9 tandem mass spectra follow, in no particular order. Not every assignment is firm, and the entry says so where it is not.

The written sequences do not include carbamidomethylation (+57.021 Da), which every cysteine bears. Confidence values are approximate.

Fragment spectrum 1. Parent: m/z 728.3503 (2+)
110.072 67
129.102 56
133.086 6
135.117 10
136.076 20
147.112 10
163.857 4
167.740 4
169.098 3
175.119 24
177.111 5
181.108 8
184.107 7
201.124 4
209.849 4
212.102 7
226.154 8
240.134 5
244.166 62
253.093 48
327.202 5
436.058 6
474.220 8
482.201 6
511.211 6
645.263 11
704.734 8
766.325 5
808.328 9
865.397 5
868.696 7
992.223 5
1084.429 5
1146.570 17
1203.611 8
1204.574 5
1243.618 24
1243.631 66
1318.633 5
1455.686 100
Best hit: HDGTAYYFEKPK (99%)
Identified fragments: 147.112 -> y1 | 244.166 -> y2 | 1146.570 -> y9 | 1203.611 -> y10 | 1318.633 -> y11 | 253.093 -> b2 | 482.201 -> b5 | 645.263 -> b6 | 808.328 -> b7 | 1084.429 -> b9 | 129.102 -> y1-H2O | 226.154 -> y2-H2O | 1455.686 -> parent | 110.072 -> Imm-H | 136.076 -> Imm-Y

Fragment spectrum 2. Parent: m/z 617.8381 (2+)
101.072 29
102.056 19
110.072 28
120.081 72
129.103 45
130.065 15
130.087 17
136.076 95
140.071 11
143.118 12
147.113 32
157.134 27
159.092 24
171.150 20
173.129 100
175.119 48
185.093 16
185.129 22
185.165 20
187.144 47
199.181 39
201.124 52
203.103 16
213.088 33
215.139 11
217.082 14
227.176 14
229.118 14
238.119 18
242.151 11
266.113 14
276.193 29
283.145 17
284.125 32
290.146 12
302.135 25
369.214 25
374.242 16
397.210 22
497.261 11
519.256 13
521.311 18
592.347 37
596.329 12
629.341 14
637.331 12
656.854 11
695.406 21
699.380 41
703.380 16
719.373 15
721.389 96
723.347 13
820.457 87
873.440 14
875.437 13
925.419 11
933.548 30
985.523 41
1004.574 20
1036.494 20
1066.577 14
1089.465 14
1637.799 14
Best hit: ETALVEAFNLK (99%)
Identified fragments: 147.113 -> y1 | 374.242 -> y3 | 521.311 -> y4 | 592.347 -> y5 | 721.389 -> y6 | 820.457 -> y7 | 933.548 -> y8 | 1004.574 -> y9 | 302.135 -> b3 | 129.103 -> y1-H2O | 130.087 -> y1-NH3 | 703.380 -> y6-H2O | 213.088 -> b2-H2O | 284.125 -> b3-H2O | 397.210 -> b4-H2O | 102.056 -> a1 | 203.103 -> a2 | 120.081 -> Imm-F

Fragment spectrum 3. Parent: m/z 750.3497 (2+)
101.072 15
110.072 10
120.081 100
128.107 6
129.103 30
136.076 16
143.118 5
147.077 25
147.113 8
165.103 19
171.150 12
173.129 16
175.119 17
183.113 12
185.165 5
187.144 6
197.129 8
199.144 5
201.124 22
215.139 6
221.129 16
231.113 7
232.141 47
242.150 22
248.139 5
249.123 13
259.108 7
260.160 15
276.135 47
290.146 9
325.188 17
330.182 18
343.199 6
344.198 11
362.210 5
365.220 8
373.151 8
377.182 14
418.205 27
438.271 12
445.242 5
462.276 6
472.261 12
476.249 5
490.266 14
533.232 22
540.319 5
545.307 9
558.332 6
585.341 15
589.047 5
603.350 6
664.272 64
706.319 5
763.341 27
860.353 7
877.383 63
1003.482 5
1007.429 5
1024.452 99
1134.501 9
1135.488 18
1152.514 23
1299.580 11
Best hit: VTFQFNVMDADGR (99%)
Identified fragments: 175.119 -> y1 | 232.141 -> y2 | 418.205 -> y4 | 533.232 -> y5 | 664.272 -> y6 | 763.341 -> y7 | 877.383 -> y8 | 1024.452 -> y9 | 1152.514 -> y10 | 1299.580 -> y11 | 201.124 -> b2 | 476.249 -> b4 | 860.353 -> y8-NH3 | 1007.429 -> y9-NH3 | 1134.501 -> y10-H2O | 1135.488 -> y10-NH3 | 183.113 -> b2-H2O | 330.182 -> b3-H2O | 173.129 -> a2 | 221.129 -> internal TF-CO | 231.113 -> internal TF-H2O | 248.139 -> internal FQ-CO | 249.123 -> internal TF | 276.135 -> internal FQ | 377.182 -> internal TFQ | 101.072 -> Imm-Q | 120.081 -> Imm-F

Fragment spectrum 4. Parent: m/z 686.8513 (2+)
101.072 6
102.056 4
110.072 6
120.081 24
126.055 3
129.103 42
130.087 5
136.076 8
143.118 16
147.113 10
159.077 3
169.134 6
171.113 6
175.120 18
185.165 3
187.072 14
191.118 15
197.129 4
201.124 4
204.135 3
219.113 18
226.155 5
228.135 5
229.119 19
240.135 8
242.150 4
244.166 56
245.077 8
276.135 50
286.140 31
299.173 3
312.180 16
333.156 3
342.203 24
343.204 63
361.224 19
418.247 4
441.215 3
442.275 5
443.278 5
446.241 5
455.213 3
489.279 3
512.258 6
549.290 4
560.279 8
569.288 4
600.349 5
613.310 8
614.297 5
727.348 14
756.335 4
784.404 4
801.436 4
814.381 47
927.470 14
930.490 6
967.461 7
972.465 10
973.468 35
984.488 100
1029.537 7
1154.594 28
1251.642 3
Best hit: FAGIGLSNTAEHR (99%)
Identified fragments: 175.120 -> y1 | 312.180 -> y2 | 512.258 -> y4 | 613.310 -> y5 | 727.348 -> y6 | 814.381 -> y7 | 927.470 -> y8 | 984.488 -> y9 | 549.290 -> y10++ | 1154.594 -> y11 | 219.113 -> b2 | 276.135 -> b3 | 446.241 -> b5 | 967.461 -> y9-NH3 | 569.288 -> y11-NH3++ | 191.118 -> a2 | 418.247 -> a5 | 143.118 -> internal GI-CO | 171.113 -> internal GI | 201.124 -> internal LS | 228.135 -> internal GIG | 242.150 -> internal AGI | 299.173 -> internal AGIG | 102.056 -> Imm-E | 110.072 -> Imm-H | 120.081 -> Imm-F

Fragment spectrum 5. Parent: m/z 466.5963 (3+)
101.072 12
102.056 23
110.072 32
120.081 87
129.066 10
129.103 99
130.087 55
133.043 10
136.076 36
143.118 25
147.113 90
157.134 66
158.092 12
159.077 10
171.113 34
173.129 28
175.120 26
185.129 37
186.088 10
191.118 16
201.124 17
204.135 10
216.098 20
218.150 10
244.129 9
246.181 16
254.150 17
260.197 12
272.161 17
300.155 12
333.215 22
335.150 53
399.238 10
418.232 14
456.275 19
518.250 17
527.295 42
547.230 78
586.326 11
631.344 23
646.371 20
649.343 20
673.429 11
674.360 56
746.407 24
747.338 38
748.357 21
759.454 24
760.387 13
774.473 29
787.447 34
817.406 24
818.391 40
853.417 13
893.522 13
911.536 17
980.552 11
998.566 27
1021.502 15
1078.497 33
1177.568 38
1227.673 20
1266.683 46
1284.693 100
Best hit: IGGTASHTLQVSVK (98%)
Identified fragments: 147.113 -> y1 | 246.181 -> y2 | 333.215 -> y3 | 673.429 -> y6 | 774.473 -> y7 | 911.536 -> y8 | 456.275 -> y8++ | 998.566 -> y9 | 1227.673 -> y12 | 1284.693 -> y13 | 171.113 -> b2 | 129.103 -> y1-H2O | 130.087 -> y1-NH3 | 272.161 -> y5-NH3++ | 893.522 -> y8-H2O | 980.552 -> y9-H2O | 1266.683 -> y13-H2O | 143.118 -> a2 | 216.098 -> internal GGT | 101.072 -> Imm-Q | 110.072 -> Imm-H

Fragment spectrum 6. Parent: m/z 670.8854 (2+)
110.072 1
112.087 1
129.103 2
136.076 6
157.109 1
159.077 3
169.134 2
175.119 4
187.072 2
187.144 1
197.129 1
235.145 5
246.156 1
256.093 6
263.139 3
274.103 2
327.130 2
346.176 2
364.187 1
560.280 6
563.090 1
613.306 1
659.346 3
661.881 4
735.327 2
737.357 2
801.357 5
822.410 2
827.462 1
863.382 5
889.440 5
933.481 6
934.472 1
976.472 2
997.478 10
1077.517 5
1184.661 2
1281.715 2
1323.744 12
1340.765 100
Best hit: RPLLQPSSVSTR (60%)
Identified fragments: 175.119 -> y1 | 1184.661 -> y11 | 157.109 -> y1-H2O | 346.176 -> y3-NH3 | 661.881 -> parent-H2O++ | 1340.765 -> parent | 112.087 -> Imm-R-NH3

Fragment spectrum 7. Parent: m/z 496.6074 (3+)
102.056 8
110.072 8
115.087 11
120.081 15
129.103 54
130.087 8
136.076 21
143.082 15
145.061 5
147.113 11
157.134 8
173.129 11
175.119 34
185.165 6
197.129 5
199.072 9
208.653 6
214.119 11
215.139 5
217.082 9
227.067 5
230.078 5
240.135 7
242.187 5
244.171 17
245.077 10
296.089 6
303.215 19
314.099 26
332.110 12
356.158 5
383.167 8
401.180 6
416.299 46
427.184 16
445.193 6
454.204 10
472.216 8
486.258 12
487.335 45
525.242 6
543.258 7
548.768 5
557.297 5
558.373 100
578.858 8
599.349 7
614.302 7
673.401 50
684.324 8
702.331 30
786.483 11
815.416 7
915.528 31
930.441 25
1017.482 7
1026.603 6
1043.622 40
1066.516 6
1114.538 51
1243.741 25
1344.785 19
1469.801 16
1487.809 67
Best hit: KVTPEMWEALKR (90%)
Identified fragments: 175.119 -> y1 | 303.215 -> y2 | 416.299 -> y3 | 208.653 -> y3++ | 487.335 -> y4 | 244.171 -> y4++ | 599.349 -> y5-NH3 | 1487.809 -> parent | 102.056 -> Imm-E

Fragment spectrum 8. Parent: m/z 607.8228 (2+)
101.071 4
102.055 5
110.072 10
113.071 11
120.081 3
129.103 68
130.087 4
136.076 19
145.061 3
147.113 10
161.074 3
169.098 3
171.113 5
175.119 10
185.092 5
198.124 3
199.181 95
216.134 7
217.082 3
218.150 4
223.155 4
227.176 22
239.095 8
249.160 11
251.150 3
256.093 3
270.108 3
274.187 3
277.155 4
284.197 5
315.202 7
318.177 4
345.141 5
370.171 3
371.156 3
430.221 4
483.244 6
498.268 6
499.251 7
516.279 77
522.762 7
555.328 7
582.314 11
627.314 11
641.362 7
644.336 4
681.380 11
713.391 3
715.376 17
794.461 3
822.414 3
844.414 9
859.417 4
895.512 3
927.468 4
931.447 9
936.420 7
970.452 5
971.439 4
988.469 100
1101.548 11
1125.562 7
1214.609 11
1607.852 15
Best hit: IIGSEAQPTGNK (99%)
Identified fragments: 147.113 -> y1 | 318.177 -> y3 | 516.279 -> y5 | 644.336 -> y6 | 715.376 -> y7 | 844.414 -> y8 | 931.447 -> y9 | 988.469 -> y10 | 1101.548 -> y11 | 227.176 -> b2 | 284.197 -> b3 | 129.103 -> y1-H2O | 130.087 -> y1-NH3 | 498.268 -> y5-H2O | 499.251 -> y5-NH3 | 627.314 -> y6-NH3 | 970.452 -> y10-H2O | 971.439 -> y10-NH3 | 199.181 -> a2 | 145.061 -> internal GS | 171.113 -> internal IG | 217.082 -> internal SE | 345.141 -> internal GSEA | 370.171 -> internal PTGN | 101.071 -> Imm-Q | 102.055 -> Imm-E

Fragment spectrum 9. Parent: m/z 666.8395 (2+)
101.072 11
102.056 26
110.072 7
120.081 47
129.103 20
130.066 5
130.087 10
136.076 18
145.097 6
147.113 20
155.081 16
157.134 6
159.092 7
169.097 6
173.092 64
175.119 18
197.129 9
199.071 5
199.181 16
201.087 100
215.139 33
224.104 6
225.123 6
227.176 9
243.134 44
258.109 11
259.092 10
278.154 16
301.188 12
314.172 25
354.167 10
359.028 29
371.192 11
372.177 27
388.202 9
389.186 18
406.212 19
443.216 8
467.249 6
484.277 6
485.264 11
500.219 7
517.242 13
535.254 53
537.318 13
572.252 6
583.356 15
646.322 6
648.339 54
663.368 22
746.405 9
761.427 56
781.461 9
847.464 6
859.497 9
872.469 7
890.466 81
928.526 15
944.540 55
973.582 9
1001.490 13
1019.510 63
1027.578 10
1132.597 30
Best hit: AELEELIEQMK (99%)
Identified fragments: 147.113 -> y1 | 278.154 -> y2 | 406.212 -> y3 | 535.254 -> y4 | 648.339 -> y5 | 761.427 -> y6 | 890.466 -> y7 | 1019.510 -> y8 | 1132.597 -> y9 | 201.087 -> b2 | 314.172 -> b3 | 443.216 -> b4 | 572.252 -> b5 | 129.103 -> y1-H2O | 130.087 -> y1-NH3 | 388.202 -> y3-H2O | 389.186 -> y3-NH3 | 517.242 -> y4-H2O | 1001.490 -> y8-H2O | 173.092 -> a2 | 199.181 -> internal LI-CO | 215.139 -> internal EL-CO | 225.123 -> internal EL-H2O | 227.176 -> internal LI | 243.134 -> internal EL | 258.109 -> internal EQ | 259.092 -> internal EE | 354.167 -> internal ELE-H2O | 371.192 -> internal IEQ | 372.177 -> internal ELE | 484.277 -> internal LIEQ | 485.264 -> internal LEEL | 101.072 -> Imm-Q | 102.056 -> Imm-E

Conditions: The sample derives from Trypanosoma brucei. Enzyme used for proteolysis: trypsin. For these measurements the instrument was Q Exactive. Processing: isotope clusters collapsed and converted to charge 1; other peaks left as measured.